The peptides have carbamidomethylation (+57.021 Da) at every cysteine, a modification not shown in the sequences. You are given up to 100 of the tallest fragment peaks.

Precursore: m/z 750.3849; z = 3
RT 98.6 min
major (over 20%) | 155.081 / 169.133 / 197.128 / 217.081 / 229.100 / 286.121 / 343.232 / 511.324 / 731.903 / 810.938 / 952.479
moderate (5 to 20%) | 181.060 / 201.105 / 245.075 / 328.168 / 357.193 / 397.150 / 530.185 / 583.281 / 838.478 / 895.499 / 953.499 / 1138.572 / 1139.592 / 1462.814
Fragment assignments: y3 = 343.232; y5 = 511.324; y8 = 838.478; y9 = 895.499; y11 = 1138.572; y14 = 1462.814; y14^2 = 731.903; y16^2 = 810.938; b2 = 245.075; b5 = 530.185; a2 = 217.081; int. GP = 155.081; int. PV-28 = 169.133; int. PV = 197.128; int. PM-28 = 201.105; int. PM = 229.100; int. GPM = 286.121; int. PMV = 328.168
Proposed peptide: DEGPMVSAPVKDQGPMVPAPVK
How sure: good
Lower-ranked matches: n/a
Mods: none
Cleavages seen: 9 of 21
Residues whose order the peaks leave open: D1-E2, G3-M5, S7-A8, P9-K11, D12-Q13, P15-V17, P18-A19, P20-K22

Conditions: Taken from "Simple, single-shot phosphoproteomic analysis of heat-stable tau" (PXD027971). The study covers Macaca mulatta and Rattus norvegicus. Experimental condition: material: dorsolateral prefrontal cortex; time: 28.6 years of age; age group: aged; extract: heat-stable fraction, total lysate (unenriched). The proteins had been digested by trypsin. The mass spectrometer was Q Exactive.